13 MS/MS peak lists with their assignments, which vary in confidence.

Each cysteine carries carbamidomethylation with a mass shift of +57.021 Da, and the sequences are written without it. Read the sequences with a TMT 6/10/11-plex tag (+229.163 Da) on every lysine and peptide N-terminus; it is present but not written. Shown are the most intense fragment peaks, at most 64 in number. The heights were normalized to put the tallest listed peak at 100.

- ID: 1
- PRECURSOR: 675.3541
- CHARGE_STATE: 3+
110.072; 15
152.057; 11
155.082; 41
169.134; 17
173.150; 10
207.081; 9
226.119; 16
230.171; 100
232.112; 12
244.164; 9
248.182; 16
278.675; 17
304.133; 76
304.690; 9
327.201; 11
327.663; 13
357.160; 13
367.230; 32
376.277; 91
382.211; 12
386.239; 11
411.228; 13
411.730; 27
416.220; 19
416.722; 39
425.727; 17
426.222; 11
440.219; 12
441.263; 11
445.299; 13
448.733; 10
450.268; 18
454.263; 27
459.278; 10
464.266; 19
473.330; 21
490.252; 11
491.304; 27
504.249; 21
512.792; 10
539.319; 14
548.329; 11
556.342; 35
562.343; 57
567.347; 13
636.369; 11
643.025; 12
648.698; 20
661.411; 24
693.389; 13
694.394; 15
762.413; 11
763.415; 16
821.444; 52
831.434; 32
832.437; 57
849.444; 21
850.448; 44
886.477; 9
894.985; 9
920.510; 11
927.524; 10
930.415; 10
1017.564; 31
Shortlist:
  TRS[Phospho]PQQPVCVADK, 95%
Formula: C77[13C]8H145N22[15N]2O28PS | Theoretical neutral mass: 2023.0328 Da | Cleavages seen: 10 of 12 | From protein: Ribosomal RNA processing protein 36 homolog (Rrp36, Q3UFY0) | Position in protein: 64-76 | Organism: Mus musculus | Observed mass: 2023.040 Da
Fragment matches:
- 230.171: tag ion
- 244.164: b2++
- 278.675: b3-H3PO4++
- 327.201: b4-H3PO4++
- 327.663: b3++
- 357.160: PVC internal
- 376.277: y1
- 411.228: y5++
- 440.219: b5++
- 491.304: y2
- 504.249: b6++
- 556.342: b3-H3PO4
- 562.343: y3
- 661.411: y4
- 821.444: y5
- 920.510: y6
- 1017.564: y7

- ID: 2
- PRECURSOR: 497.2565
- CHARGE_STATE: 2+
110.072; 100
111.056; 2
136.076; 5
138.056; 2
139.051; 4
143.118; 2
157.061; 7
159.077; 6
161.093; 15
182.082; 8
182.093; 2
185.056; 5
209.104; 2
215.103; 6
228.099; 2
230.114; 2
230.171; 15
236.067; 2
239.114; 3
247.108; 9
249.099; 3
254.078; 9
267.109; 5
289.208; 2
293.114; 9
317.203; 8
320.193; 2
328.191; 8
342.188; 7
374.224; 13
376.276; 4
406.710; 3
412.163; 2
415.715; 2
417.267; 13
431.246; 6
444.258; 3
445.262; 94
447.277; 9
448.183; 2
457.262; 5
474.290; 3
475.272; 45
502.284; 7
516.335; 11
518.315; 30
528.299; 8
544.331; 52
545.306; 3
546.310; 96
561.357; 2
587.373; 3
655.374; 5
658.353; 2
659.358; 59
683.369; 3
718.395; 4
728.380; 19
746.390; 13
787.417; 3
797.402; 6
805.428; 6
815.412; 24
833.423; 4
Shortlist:
  SGAVN[Deamidated]CR, 85%
Formula: C36[13C]4H69N12[15N]O14S | Theoretical neutral mass: 992.4912 Da | Cleavages seen: 5 of 6 | Observed mass: 992.498 Da
Fragment matches:
- 230.171: tag ion
- 289.208: a1
- 317.203: b1
- 374.224: b2
- 417.267: a3
- 445.262: b3
- 516.335: a4
- 544.331: b4
- 659.358: b5

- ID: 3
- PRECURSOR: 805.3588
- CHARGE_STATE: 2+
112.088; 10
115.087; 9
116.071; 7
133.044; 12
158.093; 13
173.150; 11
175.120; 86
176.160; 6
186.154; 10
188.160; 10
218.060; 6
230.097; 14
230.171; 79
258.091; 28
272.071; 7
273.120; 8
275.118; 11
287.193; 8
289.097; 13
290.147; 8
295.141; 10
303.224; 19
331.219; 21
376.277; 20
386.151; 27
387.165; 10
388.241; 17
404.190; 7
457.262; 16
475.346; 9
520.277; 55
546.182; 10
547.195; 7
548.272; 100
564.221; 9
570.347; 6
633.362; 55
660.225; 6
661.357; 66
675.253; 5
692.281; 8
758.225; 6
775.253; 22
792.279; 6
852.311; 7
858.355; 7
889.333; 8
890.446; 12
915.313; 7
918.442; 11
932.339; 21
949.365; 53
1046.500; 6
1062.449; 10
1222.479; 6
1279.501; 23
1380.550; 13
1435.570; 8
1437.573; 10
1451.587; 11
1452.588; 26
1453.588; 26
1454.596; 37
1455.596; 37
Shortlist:
  TGCLPCQCNN[Deamidated]R, 99%
Formula: C59[13C]4H105N20[15N]O22S3 | Theoretical neutral mass: 1608.7010 Da | Cleavages seen: 10 of 10 | From protein: Multiple epidermal growth factor-like domains protein 9 (Megf9, Q8BH27) | Position in protein: 294-304 | Organism: Mus musculus | Observed mass: 1608.703 Da
Fragment matches:
- 112.088: Imm-R-NH3
- 133.044: Imm-C(cam)
- 158.093: y1-NH3
- 175.120: y1
- 218.060: GC internal
- 230.097: PC-CO internal
- 230.171: tag ion
- 258.091: PC internal
- 273.120: y2-NH3
- 289.097: CQ internal
- 290.147: y2
- 303.224: a1
- 331.219: b1
- 386.151: PCQ internal
- 387.165: y3-NH3
- 388.241: b2
- 404.190: y3
- 520.277: a3
- 546.182: PCQC internal
- 547.195: y4-NH3
- 548.272: b3
- 564.221: y4
- 633.362: a4
- 660.225: PCQCN internal
- 661.357: b4
- 675.253: y5-NH3
- 692.281: y5
- 775.253: PCQCNN[Deamidated] internal
- 852.311: y6
- 890.446: a6
- 918.442: b6
- 932.339: y7-NH3
- 949.365: y7
- 1046.500: b7
- 1062.449: y8
- 1222.479: y9
- 1279.501: y10

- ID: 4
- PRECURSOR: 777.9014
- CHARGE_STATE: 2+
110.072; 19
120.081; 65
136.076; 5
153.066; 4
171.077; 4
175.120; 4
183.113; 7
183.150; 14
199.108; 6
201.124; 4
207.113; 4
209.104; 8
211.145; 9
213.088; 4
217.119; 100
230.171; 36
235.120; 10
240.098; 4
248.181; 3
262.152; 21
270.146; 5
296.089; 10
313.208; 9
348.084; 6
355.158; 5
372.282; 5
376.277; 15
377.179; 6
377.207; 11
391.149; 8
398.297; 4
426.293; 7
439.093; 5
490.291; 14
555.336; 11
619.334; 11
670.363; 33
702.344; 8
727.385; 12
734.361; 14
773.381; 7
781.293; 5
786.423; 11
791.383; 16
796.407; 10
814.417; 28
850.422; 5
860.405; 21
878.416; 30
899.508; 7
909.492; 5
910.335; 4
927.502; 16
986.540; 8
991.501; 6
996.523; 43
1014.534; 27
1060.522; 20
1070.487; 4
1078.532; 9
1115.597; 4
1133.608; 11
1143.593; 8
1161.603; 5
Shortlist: none found
Observed mass: 1553.788 Da

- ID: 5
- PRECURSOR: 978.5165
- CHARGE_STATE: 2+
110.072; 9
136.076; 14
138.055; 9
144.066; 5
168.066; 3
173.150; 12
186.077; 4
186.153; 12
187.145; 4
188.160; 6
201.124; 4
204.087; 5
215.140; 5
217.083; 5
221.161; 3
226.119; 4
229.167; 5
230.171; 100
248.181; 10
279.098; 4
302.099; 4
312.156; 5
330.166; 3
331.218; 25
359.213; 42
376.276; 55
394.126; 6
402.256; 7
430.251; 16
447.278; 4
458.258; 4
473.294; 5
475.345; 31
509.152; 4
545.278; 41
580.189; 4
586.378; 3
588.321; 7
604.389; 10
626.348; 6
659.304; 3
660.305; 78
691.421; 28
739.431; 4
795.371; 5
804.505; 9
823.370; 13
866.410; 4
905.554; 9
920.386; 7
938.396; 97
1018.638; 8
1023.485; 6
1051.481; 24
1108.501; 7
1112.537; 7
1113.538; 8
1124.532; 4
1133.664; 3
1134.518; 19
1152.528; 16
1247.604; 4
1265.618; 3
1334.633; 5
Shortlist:
  EADDYN[Deamidated]LTISEVK, 99%
Formula: C80[13C]8H140N16[15N]2O31 | Theoretical neutral mass: 1955.0141 Da | Cleavages seen: 12 of 12 | From protein: Mucin-1 (Muc1, Q02496) | Position in protein: 503-515 | Organism: Mus musculus | Observed mass: 1955.018 Da
Fragment matches:
- 136.076: Imm-Y
- 187.145: LT-CO internal
- 201.124: IS internal
- 215.140: LT internal
- 217.083: SE internal
- 230.171: tag ion
- 279.098: DY internal
- 302.099: ADD internal
- 312.156: N[Deamidated]LT-H2O internal
- 330.166: N[Deamidated]LT internal
- 331.218: a1
- 359.213: b1
- 376.276: y1
- 394.126: DDY internal
- 402.256: a2
- 430.251: b2
- 475.345: y2
- 509.152: DDYN[Deamidated] internal
- 545.278: b3
- 586.378: y3-H2O
- 604.389: y3
- 660.305: b4
- 691.421: y4
- 795.371: a5
- 804.505: y5
- 823.370: b5
- 905.554: y6
- 920.386: b6-H2O
- 938.396: b6
- 1018.638: y7
- 1023.485: a7
- 1051.481: b7
- 1124.532: a8
- 1133.664: y8
- 1134.518: b8-H2O
- 1152.528: b8
- 1247.604: b9-H2O
- 1265.618: b9
- 1334.633: b10-H2O

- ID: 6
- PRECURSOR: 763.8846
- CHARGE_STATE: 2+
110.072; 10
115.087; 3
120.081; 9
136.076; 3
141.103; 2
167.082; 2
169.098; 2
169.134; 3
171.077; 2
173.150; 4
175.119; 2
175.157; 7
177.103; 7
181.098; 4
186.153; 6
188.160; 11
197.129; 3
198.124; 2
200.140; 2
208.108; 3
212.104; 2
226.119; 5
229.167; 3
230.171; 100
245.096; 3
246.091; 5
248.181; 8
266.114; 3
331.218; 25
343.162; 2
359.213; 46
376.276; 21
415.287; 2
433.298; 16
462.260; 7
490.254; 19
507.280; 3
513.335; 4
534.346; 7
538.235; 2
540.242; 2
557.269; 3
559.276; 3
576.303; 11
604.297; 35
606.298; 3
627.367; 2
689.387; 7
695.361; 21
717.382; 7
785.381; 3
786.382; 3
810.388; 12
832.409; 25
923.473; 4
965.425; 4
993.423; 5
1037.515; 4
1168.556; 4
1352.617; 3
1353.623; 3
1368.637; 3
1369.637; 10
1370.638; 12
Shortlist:
  EMN[Deamidated]IN[Deamidated]CTGK, 85%
  EMNIN[Deamidated]CTGK at M+1, 15%
Formula: C57[13C]8H109N13[15N]2O22S2 | Theoretical neutral mass: 1525.7522 Da | Cleavages seen: 5 of 8 | From protein: N-acetylated-alpha-linked acidic dipeptidase 2 (Naalad2, Q9CZR2) | Position in protein: 181-189 | Organism: Mus musculus | Observed mass: 1525.755 Da
Fragment matches, assuming the first:
- 230.171: tag ion
- 331.218: a1
- 359.213: b1
- 376.276: y1
- 415.287: y2-H2O
- 433.298: y2
- 462.260: a2
- 490.254: b2
- 534.346: y3
- 965.425: a6
- 993.423: b6
- 1037.515: y7
- 1168.556: y8

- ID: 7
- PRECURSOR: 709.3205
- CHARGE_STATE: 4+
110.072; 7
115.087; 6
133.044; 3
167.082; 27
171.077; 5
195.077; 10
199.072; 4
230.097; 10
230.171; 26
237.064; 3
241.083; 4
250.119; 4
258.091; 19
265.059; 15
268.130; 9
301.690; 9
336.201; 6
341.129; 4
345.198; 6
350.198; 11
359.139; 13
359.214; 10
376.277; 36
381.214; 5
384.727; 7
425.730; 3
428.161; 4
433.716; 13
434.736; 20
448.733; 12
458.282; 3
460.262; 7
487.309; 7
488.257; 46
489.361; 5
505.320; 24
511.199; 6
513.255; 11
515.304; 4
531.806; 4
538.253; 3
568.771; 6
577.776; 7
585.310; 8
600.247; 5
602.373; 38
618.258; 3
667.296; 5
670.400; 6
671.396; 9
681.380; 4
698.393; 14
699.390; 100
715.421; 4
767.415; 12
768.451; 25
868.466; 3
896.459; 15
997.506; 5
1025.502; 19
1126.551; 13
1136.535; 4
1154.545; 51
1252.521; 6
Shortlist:
  EEPLS[Phospho]EEEPCTSTAVPS[Phospho]PEK, 99%
Formula: C108[13C]8H188N24[15N]2O49P2S | Theoretical neutral mass: 2833.2424 Da | Cleavages seen: 9 of 19 | From protein: Nucleolar protein 58 (Nop58, Q6DFW4) | Position in protein: 505-524 | Organism: Mus musculus | Observed mass: 2833.253 Da
Fragment matches:
- 133.044: Imm-C(cam)
- 230.097: PC-CO internal
- 230.171: tag ion
- 237.064: PS[Phospho]-CO internal
- 258.091: PC internal
- 265.059: PS[Phospho] internal
- 301.690: y3++
- 336.201: y4-H3PO4++
- 341.129: PCT-H2O internal
- 359.139: PCT internal
- 359.214: b1
- 376.277: y1
- 384.727: y5-H3PO4++
- 433.716: y5++
- 460.262: a2
- 487.309: y2-H2O
- 488.257: b2
- 505.320: y2
- 585.310: b3
- 602.373: y3
- 618.258: PCTSTA internal
- 670.400: a4
- 671.396: y4-H3PO4
- 698.393: b4
- 767.415: b5-H3PO4
- 768.451: y5-H3PO4
- 896.459: b6-H3PO4
- 1025.502: b7-H3PO4
- 1154.545: b8-H3PO4
- 1252.521: b8

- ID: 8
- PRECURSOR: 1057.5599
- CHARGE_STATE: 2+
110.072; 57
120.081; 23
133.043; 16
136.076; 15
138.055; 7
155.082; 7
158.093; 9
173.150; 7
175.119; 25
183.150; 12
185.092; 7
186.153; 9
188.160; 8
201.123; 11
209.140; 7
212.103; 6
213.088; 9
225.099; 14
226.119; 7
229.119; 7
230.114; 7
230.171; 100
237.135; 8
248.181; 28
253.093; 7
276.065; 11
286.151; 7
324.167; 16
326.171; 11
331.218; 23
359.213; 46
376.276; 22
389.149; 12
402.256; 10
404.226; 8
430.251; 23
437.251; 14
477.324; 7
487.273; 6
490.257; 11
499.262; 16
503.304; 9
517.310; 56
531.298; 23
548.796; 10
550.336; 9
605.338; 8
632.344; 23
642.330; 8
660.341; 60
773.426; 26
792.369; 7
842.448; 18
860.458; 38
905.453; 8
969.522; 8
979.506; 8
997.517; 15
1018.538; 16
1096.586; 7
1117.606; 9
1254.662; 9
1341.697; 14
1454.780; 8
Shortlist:
  EATEISHVLLCN[Deamidated]ITQR, 99%
Formula: C87[13C]4H153N24[15N]O30S | Theoretical neutral mass: 2113.1040 Da | Cleavages seen: 13 of 15 | From protein: Collectrin (Cltrn, Q9ESG4) | Position in protein: 65-80 | Organism: Mus musculus | Observed mass: 2113.105 Da
Fragment matches:
- 110.072: Imm-H
- 133.043: Imm-C(cam)
- 158.093: y1-NH3
- 175.119: y1
- 201.123: IS internal
- 209.140: HV-CO internal
- 212.103: TQ-H2O internal
- 225.099: SH internal
- 229.119: N[Deamidated]I internal
- 230.114: TQ internal
- 230.171: tag ion
- 237.135: HV internal
- 276.065: CN[Deamidated] internal
- 286.151: y2-NH3
- 324.167: SHV internal
- 331.218: a1
- 359.213: b1
- 389.149: LCN[Deamidated] internal
- 402.256: a2
- 404.226: y3
- 430.251: b2
- 437.251: ISHV internal
- 503.304: a3
- 517.310: y4
- 531.298: b3
- 548.796: b8++
- 605.338: b9++
- 632.344: a4
- 642.330: b4-H2O
- 660.341: b4
- 773.426: b5
- 792.369: y6
- 842.448: b6-H2O
- 860.458: b6
- 905.453: y7
- 969.522: a7
- 979.506: b7-H2O
- 997.517: b7
- 1018.538: y8
- 1096.586: b8
- 1117.606: y9
- 1254.662: y10
- 1341.697: y11
- 1454.780: y12

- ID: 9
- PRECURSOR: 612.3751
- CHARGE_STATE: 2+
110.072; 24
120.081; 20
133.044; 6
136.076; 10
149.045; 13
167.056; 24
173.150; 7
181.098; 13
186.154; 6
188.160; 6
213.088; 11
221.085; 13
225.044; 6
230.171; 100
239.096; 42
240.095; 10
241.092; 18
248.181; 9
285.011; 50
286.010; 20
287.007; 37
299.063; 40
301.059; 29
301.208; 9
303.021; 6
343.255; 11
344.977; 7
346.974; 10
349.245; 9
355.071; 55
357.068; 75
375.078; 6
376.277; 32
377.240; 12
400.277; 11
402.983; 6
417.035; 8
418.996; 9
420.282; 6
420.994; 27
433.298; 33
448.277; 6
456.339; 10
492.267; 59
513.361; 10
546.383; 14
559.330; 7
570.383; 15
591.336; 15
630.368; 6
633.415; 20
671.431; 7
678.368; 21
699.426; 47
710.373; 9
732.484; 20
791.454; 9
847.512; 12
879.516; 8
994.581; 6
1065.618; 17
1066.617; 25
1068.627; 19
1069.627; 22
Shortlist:
  FN[Deamidated]VSLGK, 99%
Formula: C51[13C]8H96N10[15N]2O15 | Theoretical neutral mass: 1222.7327 Da | Cleavages seen: 6 of 6 | From protein: Teneurin-4 (Tenm4, Q3UHK6) | Position in protein: 468-474 | Organism: Mus musculus | Observed mass: 1222.736 Da
Fragment matches:
- 120.081: Imm-F
- 230.171: tag ion
- 349.245: a1
- 376.277: y1
- 377.240: b1
- 433.298: y2
- 492.267: b2
- 546.383: y3
- 591.336: b3
- 633.415: y4
- 678.368: b4
- 732.484: y5
- 791.454: b5
- 847.512: y6

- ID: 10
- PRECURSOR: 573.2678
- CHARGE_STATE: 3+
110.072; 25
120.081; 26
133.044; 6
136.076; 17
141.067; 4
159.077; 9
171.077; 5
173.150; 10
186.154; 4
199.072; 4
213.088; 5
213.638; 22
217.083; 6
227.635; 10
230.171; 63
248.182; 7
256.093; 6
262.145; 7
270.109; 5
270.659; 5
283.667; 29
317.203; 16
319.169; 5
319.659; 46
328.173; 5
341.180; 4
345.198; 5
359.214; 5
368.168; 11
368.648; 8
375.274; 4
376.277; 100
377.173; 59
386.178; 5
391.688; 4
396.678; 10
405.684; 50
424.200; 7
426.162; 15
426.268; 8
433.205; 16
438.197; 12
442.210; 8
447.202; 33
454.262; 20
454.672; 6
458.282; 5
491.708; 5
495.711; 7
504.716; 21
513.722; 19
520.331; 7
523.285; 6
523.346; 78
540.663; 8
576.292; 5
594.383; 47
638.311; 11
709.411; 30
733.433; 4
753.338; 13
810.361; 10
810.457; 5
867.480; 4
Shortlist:
  SHS[Phospho]DN[Deamidated]GTDAFK, 99%
Formula: C64[13C]8H111N16[15N]2O28P | Theoretical neutral mass: 1716.7762 Da | Cleavages seen: 9 of 10 | From protein: Sorbin and SH3 domain-containing protein 2 (Sorbs2, Q3UTJ2) | Position in protein: 237-247 | Organism: Mus musculus | Observed mass: 1716.782 Da
Fragment matches:
- 110.072: Imm-H
- 120.081: Imm-F
- 141.067: GT-H2O internal
- 159.077: GT internal
- 199.072: TD-H2O internal
- 217.083: TD internal
- 227.635: b2++
- 230.171: tag ion
- 262.145: b3-H3PO4++
- 317.203: b1
- 319.659: b4-H3PO4++
- 368.648: b4++
- 376.277: y1
- 377.173: b5-H3PO4++
- 405.684: b6-H3PO4++
- 426.162: b5++
- 426.268: a2
- 454.262: b2
- 454.672: b6++
- 513.722: b8-H3PO4++
- 523.285: b3-H3PO4
- 523.346: y2
- 594.383: y3
- 638.311: b4-H3PO4
- 709.411: y4
- 753.338: b5-H3PO4
- 810.361: b6-H3PO4
- 810.457: y5
- 867.480: y6

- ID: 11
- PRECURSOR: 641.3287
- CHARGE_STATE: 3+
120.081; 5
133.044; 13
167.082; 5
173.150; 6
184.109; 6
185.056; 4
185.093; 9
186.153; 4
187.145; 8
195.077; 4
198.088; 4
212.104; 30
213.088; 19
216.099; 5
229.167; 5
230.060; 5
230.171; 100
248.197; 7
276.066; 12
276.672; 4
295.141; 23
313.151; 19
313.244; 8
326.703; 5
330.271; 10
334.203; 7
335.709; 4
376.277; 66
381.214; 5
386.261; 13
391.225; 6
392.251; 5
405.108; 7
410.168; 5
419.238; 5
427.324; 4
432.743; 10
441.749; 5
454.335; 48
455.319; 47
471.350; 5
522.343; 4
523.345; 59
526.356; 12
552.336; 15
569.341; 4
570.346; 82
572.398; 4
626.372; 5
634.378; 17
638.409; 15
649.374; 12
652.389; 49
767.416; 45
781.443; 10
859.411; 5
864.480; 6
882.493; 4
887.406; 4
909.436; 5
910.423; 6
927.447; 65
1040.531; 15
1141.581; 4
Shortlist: unknown
Observed mass: 1920.964 Da

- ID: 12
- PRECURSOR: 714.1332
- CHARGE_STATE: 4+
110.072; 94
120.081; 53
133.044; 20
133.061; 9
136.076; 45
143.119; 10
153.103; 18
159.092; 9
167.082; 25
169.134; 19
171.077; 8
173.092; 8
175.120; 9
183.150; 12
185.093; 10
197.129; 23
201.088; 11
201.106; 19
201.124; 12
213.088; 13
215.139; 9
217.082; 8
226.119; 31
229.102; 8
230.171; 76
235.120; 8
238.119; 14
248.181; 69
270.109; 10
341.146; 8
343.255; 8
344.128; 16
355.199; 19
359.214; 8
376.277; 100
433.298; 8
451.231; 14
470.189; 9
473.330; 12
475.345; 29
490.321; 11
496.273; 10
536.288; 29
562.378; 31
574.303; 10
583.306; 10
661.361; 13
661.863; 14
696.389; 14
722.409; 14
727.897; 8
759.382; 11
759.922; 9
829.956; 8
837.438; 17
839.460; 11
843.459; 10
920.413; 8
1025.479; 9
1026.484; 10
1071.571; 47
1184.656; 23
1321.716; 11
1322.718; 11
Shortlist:
  EHSLFLDIHPVTGIPMN[Deamidated]CSVK, 99%
Formula: C122[13C]8H207N29[15N]2O36S2 | Theoretical neutral mass: 2852.4971 Da | Cleavages seen: 13 of 20 | From protein: Scavenger receptor class B member 1 (Scarb1, Q61009) | Position in protein: 367-387 | Organism: Mus musculus | Observed mass: 2852.504 Da
Fragment matches:
- 110.072: Imm-H
- 120.081: Imm-F
- 133.044: Imm-C(cam)
- 169.134: PV-CO internal
- 197.129: PV internal
- 201.106: PM-CO internal
- 201.124: SL internal
- 229.102: PM internal
- 230.171: tag ion
- 235.120: HP internal
- 344.128: PMN[Deamidated] internal
- 355.199: PVTG internal
- 359.214: b1
- 376.277: y1
- 475.345: y2
- 496.273: b2
- 536.288: b7++
- 562.378: y3
- 583.306: b3
- 661.361: b9++
- 661.863: b9++ iso1
- 696.389: b4
- 722.409: y4
- 837.438: y5
- 843.459: b5
- 1071.571: b7
- 1184.656: b8
- 1321.716: b9
- 1322.718: b9 iso1

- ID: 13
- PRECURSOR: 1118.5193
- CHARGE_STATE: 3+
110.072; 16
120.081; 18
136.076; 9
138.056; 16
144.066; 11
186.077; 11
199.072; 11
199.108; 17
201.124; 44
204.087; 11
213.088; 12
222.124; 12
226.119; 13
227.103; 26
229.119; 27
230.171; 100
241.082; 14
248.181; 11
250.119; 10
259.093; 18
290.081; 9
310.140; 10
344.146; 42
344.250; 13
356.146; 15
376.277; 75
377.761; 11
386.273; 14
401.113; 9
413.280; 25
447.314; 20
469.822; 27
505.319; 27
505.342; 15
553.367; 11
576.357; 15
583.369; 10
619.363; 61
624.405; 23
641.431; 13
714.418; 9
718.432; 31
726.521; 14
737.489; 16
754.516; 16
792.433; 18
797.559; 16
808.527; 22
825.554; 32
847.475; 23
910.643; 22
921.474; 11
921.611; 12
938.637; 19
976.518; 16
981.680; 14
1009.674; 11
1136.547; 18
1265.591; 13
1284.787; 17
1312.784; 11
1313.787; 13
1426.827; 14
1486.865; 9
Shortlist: none found
Observed mass: 3352.536 Da

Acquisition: The sample was sourced from Mus musculus.